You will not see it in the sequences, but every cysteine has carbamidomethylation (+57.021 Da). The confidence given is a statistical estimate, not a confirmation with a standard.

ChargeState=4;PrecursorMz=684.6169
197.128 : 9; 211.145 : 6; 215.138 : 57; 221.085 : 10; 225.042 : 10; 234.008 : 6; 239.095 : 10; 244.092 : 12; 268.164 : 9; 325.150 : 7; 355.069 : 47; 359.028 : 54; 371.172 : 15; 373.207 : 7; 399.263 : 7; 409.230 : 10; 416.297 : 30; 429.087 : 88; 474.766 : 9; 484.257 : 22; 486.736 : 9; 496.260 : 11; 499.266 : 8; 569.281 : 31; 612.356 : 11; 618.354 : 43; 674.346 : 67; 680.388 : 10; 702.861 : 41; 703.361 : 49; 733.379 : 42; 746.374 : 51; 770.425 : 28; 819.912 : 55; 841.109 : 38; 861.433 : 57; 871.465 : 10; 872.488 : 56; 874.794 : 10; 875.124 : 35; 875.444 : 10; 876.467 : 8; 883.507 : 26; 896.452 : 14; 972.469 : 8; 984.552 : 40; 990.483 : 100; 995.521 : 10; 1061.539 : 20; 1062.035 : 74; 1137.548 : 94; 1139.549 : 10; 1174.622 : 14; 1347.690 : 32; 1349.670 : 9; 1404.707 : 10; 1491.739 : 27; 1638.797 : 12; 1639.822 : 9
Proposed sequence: ITTGLKPCLIFSGPLFEQDSDLKR
P(correct): 99%
Modified residues: only the fixed ones; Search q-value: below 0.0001; Protein: Ribosome production factor 2 homolog (NEZAVI_LOCUS5228, A0A9P0EAW8); Position in protein: 132-155; Observed mass: 2734.438 Da; Order not fixed by the main ion series: T3-G4, L5-K6, P7-C8, P14-L15, S20-D21, L22-R24
Annotation:
197.128  b2-18
211.145  internal PL
215.138  b2
244.092  internal QD
268.164  internal GPL
371.172  internal PCL
373.207  b4
416.297  y3
484.257  internal PCLI
486.736  y8-18^2
499.266  internal LKPC
569.281  y9^2
618.354  y5
674.346  y11^2
702.861  y12^2
703.361  y12^2 isotope
733.379  y6
746.374  y13^2
819.912  y14^2
841.109  y22^3
861.433  y7
871.465  b8
874.794  y23^3
972.469  y8-18
984.552  b9
990.483  y8
1061.539  y18^2
1137.548  y9
1347.690  y11
1404.707  y12
1491.739  y13
1638.797  y14

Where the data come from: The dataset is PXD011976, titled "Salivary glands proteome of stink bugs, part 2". Source organism: Nezara viridula. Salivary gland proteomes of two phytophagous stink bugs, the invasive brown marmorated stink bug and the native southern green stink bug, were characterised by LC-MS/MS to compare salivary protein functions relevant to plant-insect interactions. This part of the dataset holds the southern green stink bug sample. Experimental condition: material: salivary glands; sex and stage: mature female; extract: soluble protein extract, trypsin digest. The digestion used trypsin. The measurements were made on Q Exactive Plus.